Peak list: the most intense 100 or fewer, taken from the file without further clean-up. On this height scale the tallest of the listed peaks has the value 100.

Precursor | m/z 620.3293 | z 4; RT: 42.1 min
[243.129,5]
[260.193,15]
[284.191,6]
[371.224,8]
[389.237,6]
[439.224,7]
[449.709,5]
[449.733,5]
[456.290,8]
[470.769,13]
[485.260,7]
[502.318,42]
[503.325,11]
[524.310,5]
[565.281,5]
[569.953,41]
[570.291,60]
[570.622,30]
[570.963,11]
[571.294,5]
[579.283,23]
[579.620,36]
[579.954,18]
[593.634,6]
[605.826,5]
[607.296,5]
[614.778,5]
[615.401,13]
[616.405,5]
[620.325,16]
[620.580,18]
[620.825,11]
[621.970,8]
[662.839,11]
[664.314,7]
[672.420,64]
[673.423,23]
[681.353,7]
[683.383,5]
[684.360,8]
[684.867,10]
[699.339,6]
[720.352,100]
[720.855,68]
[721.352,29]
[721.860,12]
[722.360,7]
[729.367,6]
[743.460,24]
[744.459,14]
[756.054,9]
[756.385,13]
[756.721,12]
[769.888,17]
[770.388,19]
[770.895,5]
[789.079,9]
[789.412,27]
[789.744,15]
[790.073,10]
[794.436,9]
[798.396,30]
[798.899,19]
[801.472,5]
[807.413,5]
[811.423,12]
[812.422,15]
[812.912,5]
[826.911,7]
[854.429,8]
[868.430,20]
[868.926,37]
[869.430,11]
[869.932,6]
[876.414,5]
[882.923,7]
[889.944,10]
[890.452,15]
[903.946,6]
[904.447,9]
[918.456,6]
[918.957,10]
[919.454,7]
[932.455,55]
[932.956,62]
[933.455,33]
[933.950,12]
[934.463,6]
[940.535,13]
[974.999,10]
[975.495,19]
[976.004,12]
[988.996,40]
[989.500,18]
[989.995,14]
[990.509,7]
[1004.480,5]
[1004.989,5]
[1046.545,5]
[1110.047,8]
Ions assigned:
243.129,internal EL
260.193,y2
371.224,y3-18
389.237,y3
456.290,b4
470.769,y10^2+
502.318,y4
503.325,y4 13C
579.283,b16^3+
579.620,b16^3+ 13C
579.954,b16^3+ 13C2
615.401,y5
616.405,y5 13C
620.325,parent^4+
620.580,parent^4+ 13C
620.825,parent^4+ 13C2
621.970,b18^3+
662.839,b11^2+
672.420,y6
673.423,y6 13C
720.352,b12^2+
720.855,b12^2+ 13C
721.352,b12^2+ 13C2
721.860,b12^2+ 13C3
743.460,y7
744.459,y7 13C
756.054,y21^3+
756.385,y21^3+ 13C
756.721,y21^3+ 13C2
769.888,b13^2+
770.388,b13^2+ 13C
770.895,b13^2+ 13C2
789.079,y22^3+
798.396,b14^2+
798.899,b14^2+ 13C
811.423,b7
868.430,b16^2+
868.926,b16^2+ 13C
869.430,b16^2+ 13C2
869.932,b16^2+ 13C3
890.452,y17-17^2+
903.946,b17^2+
904.447,b17^2+ 13C
932.455,b18^2+
932.956,b18^2+ 13C
933.455,b18^2+ 13C2
933.950,b18^2+ 13C3
940.535,y10
988.996,b19^2+
989.500,b19^2+ 13C
989.995,b19^2+ 13C2
1110.047,b21^2+
Match: IVSRPEELREDDVGT(-18.01)GAGLLEIK
ID confidence: fairly confident, 90%
Monoisotopic mass: 2477.3126 Da | Mass error: -9.9 ppm | Intensity explained: 70% | Cleavages seen: 14 of 22 | Residues whose order the peaks leave open: S3-R4, P5-E7, L8-D11, T15-G16, I22-K23

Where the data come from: Recorded for this sample: organism: Macaca fascicularis; material: sperm. The protein sample was treated with trypsin for digestion. Instrument: timsTOF Pro.